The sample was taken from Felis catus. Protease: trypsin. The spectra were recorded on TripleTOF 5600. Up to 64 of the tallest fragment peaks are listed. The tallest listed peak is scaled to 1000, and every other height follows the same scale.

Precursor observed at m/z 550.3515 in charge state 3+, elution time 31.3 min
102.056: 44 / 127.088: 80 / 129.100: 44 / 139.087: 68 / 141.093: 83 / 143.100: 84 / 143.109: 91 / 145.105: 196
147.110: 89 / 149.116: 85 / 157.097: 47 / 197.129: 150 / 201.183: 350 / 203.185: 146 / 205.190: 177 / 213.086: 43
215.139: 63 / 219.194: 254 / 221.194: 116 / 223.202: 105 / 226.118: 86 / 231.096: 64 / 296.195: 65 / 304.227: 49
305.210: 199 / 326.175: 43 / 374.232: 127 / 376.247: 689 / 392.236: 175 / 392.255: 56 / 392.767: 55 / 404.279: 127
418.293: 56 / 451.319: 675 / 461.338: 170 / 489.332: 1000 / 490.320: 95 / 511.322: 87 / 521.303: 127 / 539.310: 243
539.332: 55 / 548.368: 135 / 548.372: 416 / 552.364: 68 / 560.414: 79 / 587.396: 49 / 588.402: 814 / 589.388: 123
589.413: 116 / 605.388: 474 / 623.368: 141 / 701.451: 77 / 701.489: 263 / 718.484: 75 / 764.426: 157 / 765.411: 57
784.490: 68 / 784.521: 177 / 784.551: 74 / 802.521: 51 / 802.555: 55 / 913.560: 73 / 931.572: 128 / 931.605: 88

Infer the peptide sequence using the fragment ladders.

With a charge of 3+, the precursor at m/z 550.3515 amounts to 1648.033 Da as a neutral molecule.

We read the y series from the C-terminus, starting from water plus a proton (19.018):
y1 451.319: +432.301 = K(+304.21)
y2 548.372: +97.053 = P
y3 605.388: +57.016 = G
y4 718.484: +113.096 = L/I
Spacing between the final y ion and MH+: 930.56 = an unread stretch

b ions read from the N-terminal end; the starting point is a proton (1.007):
b1 376.247: +375.240 = A with the terminal +304.21
b2 489.332: +113.085 = L/I
b3 588.402: +99.070 = V
b4 701.489: +113.087 = L/I
b5 802.521: +101.032 = T
b6 931.572: +129.051 = E

Answer: the peptide is [iTRAQ8plex]-ALVLTEIGPK[iTRAQ8plex], with calculated mass 1648.038 Da. These steps cannot tell L from I.

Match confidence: almost certain, 99%
Fragment ions:
imm. E 102.06
internal-LT-H2O 197.13
internal-TE-H2O 213.09
internal-LT 215.14
internal-TE 231.10
intact tag 305.21
b1 376.25
y1 451.32
a2 461.34
b2 489.33
y2 548.37
a3 560.41
b3 588.40
y3 605.39
y4-NH3 701.45
b4 701.49
y4 718.48
b5-H2O 784.52
b5 802.52
b6-H2O 913.56
b6 931.57